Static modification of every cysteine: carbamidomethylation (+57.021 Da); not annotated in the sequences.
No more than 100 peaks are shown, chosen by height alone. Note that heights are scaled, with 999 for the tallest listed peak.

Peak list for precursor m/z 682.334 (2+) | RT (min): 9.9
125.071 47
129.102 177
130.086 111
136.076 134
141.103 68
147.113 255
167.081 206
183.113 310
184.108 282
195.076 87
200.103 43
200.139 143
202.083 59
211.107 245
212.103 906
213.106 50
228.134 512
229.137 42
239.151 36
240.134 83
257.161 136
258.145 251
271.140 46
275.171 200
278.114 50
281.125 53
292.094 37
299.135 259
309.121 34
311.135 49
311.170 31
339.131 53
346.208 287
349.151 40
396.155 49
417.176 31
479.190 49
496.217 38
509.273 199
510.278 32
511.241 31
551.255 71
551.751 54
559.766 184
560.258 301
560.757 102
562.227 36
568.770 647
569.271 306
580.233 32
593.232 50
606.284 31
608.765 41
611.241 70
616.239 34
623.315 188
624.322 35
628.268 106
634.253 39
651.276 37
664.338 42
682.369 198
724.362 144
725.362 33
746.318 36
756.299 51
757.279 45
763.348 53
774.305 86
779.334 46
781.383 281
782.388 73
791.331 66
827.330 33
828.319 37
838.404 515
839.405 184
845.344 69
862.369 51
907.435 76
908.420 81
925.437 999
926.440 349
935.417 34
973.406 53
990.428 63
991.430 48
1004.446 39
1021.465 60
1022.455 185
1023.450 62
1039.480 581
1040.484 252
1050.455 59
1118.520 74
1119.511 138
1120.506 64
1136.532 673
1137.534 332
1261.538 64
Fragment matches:
mz,ion
147.113,y1
275.171,y2
346.208,y3
509.273,y4
623.315,y5
724.362,y6
781.383,y7
838.404,y8
925.437,y9
1039.480,y10
1136.532,y11
568.770,y11^2
228.134,b2
129.102,y1-18
130.086,y1-17
257.161,y2-18
258.145,y2-17
606.284,y5-17
1021.465,y10-18
1022.455,y10-17
511.241,y10-18^2
1118.520,y11-18
1119.511,y11-17
559.766,y11-18^2
560.258,y11-17^2
211.107,b2-17
200.139,a2
184.108,NP-28 internal
200.103,AQ internal
202.083,NS internal
212.103,NP internal
278.114,NY internal
281.125,PNS-18 internal
299.135,PNS internal
349.151,NYA internal
136.076,imm. Y
213.106,NP internal isotope
229.137,b2 isotope
510.278,y4 isotope
560.757,y11-17^2 isotope
569.271,y11^2 isotope
624.322,y5 isotope
725.362,y6 isotope
782.388,y7 isotope
839.405,y8 isotope
926.440,y9 isotope
1023.450,y10-17 isotope
1040.484,y10 isotope
1120.506,y11-17 isotope
1137.534,y11 isotope
Best match: INPNSGGTNYAQK, 0.99
Modifications: none
Formula: C57H90N18O21
Bonds covered: 11 of 12
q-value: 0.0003
From protein: Immunoglobulin heavy variable 1-2 (IGHV1-2, P23083)
Residues whose order the peaks leave open: I1-N2

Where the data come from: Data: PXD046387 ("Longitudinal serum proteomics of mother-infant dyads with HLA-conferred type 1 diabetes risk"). Species of origin: Homo sapiens. Sample details: material: serum; clinical group: HLA-conferred type 1 diabetes risk; time: time of delivery. The sample was digested using trypsin. The instrument in this experiment was Q Exactive HF; ions were fragmented by HCD.